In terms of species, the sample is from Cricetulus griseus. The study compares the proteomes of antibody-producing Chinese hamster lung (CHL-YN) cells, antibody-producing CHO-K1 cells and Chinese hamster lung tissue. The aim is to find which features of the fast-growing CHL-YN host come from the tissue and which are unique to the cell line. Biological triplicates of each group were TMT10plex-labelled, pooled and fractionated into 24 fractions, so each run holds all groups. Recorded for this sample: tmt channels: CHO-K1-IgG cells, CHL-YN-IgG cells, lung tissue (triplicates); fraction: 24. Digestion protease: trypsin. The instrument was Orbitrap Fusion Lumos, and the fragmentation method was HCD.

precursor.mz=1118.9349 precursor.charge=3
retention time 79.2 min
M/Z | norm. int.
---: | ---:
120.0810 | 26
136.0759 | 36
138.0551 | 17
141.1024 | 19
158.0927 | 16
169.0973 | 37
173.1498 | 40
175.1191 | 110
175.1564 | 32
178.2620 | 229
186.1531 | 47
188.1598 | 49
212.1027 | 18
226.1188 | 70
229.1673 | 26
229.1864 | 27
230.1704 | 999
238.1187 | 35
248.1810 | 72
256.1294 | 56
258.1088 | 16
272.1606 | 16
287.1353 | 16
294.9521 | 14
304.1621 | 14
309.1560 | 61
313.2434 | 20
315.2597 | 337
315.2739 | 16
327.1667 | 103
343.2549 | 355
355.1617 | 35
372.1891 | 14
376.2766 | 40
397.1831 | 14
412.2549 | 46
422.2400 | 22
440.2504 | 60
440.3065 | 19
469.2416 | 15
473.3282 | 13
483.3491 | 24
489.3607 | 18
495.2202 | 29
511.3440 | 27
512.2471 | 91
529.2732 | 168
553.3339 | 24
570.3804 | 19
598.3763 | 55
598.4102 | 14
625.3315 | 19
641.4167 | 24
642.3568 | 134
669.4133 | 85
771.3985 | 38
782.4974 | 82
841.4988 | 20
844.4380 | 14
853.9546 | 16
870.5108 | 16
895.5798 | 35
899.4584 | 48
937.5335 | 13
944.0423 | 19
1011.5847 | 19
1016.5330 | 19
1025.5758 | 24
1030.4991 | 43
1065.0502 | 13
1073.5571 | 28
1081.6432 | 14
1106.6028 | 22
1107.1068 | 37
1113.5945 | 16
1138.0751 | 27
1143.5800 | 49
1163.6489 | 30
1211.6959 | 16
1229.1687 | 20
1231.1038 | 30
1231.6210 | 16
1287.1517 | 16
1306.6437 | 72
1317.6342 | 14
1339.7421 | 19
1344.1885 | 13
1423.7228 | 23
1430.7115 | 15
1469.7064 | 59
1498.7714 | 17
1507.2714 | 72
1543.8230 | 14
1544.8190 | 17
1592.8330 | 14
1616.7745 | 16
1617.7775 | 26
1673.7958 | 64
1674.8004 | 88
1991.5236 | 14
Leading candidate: [+229.1629]-LPASALLGEENK[+229.1629]GFYYLMQELPQER
Certainty: 0.99
Could also be: n/a
Modified residues: a TMT 6/10/11-plex tag on the N-terminus and a TMT 6/10/11-plex tag on K12
Theoretical neutral mass: 3353.7735 Da
Mass error: +2.8 ppm
Share of listed intensity explained: 72%
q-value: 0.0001
Measured neutral mass: 3353.783 Da
Fragment matches: 230.1704 is intact tag, 343.2549 is b1, 315.2597 is a1, 529.2732 is y4, 642.3568 is y5, 175.1191 is y1, 327.1667 is internal PASA, 512.2471 is y4-17, 1674.8004 is y13+i, 669.4133 is b5, 782.4974 is b6, 1306.6437 is y10, 226.1188 is internal PQ, 1673.7958 is y13, 440.2504 is internal PASAL, 1469.7064 is y11, 256.1294 is internal PAS, 598.3763 is b4, 1143.5800 is y9, 899.4584 is y7, 1030.4991 is y8, 771.3985 is y6, 1107.1068 is b16^2+i, 169.0973 is internal PA, 136.0759 is Imm-Y, 238.1187 is internal PAS-18, 355.1617 is internal PQE, 895.5798 is b7, 511.3440 is b3, 1617.7775 is y12+i, 120.0810 is Imm-F, 553.3339 is internal PASALL, 641.4167 is a5, 483.3491 is a3, 1106.6028 is b16^2, 841.4988 is b12^2, 625.3315 is y5-17, 440.3065 is b2, 570.3804 is a4, 141.1024 is internal PA-28, 258.1088 is internal QE, 1616.7745 is y12, 1287.1517 is y19^2, 158.0927 is y1-17, 287.1353 is y2-17, 272.1606 is internal SAL, 1081.6432 is b9, 304.1621 is y2